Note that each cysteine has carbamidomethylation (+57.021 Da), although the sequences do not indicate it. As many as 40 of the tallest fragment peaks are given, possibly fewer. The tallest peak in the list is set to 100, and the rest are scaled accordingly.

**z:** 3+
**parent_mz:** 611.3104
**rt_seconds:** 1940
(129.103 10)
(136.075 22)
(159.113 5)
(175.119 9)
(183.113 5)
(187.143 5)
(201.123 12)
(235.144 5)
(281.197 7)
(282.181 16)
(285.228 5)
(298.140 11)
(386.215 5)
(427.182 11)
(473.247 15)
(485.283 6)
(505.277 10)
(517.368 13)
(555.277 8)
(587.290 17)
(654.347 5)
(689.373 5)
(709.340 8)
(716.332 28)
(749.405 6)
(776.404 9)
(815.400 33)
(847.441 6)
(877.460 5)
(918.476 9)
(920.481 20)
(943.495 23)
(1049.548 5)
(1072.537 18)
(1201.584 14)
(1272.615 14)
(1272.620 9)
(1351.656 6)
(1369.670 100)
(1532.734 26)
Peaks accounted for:
175.12 y(1)
473.25 y(4)
587.29 y(5)
716.33 y(6)
815.40 y(7)
943.50 y(8)
1072.54 y(9)
1201.58 y(10)
1272.62 y(11)
1369.67 y(12)
1532.73 y(13)
201.12 b(2)
1351.66 y(12)-H2O
183.11 b(2)-H2O
282.18 b(3)-H2O
298.14 internal PAE
427.18 internal PAEE
555.28 internal PAEEK
654.35 internal PAEEKV
136.08 imm. Y
Proposed peptide: ISVYPAEEKVENPNSR
Assignment confidence: near certain, 99%
Lower-ranked matches: nothing close
Chemical formula: C79H126N22O28 | Precursor error: -1.0 ppm | Matched intensity: 71%

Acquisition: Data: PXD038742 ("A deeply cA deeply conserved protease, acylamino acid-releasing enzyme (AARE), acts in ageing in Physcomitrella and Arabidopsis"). enzyme=trypsin. Run on Q Exactive.